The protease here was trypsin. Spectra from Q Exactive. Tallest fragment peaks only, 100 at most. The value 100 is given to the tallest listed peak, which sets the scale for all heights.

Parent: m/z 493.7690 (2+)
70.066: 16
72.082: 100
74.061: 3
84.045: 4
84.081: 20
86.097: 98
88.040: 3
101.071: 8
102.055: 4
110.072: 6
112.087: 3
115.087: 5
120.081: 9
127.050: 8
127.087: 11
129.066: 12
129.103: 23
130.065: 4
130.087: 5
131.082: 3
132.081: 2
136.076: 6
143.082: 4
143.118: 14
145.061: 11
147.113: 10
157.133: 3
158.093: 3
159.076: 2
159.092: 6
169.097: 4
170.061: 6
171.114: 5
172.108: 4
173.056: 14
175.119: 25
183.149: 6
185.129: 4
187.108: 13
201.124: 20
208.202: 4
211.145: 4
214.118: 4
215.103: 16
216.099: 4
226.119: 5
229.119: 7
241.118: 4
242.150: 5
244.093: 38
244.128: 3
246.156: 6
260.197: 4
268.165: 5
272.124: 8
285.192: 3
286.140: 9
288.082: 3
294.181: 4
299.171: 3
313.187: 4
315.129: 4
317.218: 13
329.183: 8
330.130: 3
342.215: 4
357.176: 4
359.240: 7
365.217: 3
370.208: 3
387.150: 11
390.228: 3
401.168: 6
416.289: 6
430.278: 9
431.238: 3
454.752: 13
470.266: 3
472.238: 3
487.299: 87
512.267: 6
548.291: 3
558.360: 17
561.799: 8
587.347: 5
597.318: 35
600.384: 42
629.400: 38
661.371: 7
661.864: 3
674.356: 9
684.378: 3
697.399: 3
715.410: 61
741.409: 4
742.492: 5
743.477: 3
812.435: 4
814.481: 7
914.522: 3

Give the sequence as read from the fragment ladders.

With a charge of 2+, the precursor at m/z 493.7690 amounts to 985.523 Da as a neutral molecule.

In the y series, reading runs from the C-terminus and begins at water plus a proton (19.018):
y1 175.119: +156.101 = R
y2 246.156: +71.037 = A
y3 359.240: +113.084 = L/I
y4 430.278: +71.038 = A
y5 487.299: +57.021 = G
y6 600.384: +113.085 = L/I
y7 715.410: +115.026 = D
y8 814.481: +99.071 = V
From the final y ion to the full peptide (MH+): 172.05 = perhaps D + G (order unknown)

Start at 1.007 (a proton) and follow the b series from the N-terminus:
b2 173.056: +172.049 = perhaps D + G (order unknown)
b3 272.124: +99.068 = V
b4 387.150: +115.026 = D

Combined: <172.049>VDLGALAR. These steps give only the mass of each gap. Each L may be isoleucine.

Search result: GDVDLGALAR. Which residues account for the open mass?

The gap of 172.049 is GD, calculated 172.048.
Total: 985.519 Da calculated, 985.523 Da from the precursor.

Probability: 99%
Marked peaks: 72.082 -> imm(V), 86.097 -> imm(L/I), 487.299 -> y5, 715.410 -> y7, 600.384 -> y6, 175.119 -> y1, 201.124 -> internal DL-28, 215.103 -> internal DV, 173.056 -> b2, 143.118 -> internal LG-28, 187.108 -> internal DV-28, 145.061 -> a2, 387.150 -> b4, 286.140 -> internal DLG, 430.278 -> y4, 272.124 -> b3, 814.481 -> y8, 359.240 -> y3, 229.119 -> internal DL, 246.156 -> y2, 171.114 -> internal LG, 242.150 -> internal LGA, 342.215 -> y3-17, 313.187 -> internal GALA, 185.129 -> internal AL, 88.040 -> imm(D), 244.128 -> a3, 112.087 -> imm(R-17), 157.133 -> internal AL-28, 158.093 -> y1-17, 330.130 -> internal DVD, 697.399 -> y7-18
Probably mixed in: AGDIAAAVGLK [z=2] - 129.066 -> b2, 147.113 -> y1, 244.093 -> b3, 260.197 -> y2, 317.218 -> y3, 357.176 -> b4, 416.289 -> y4, 558.360 -> y6, 629.400 -> y7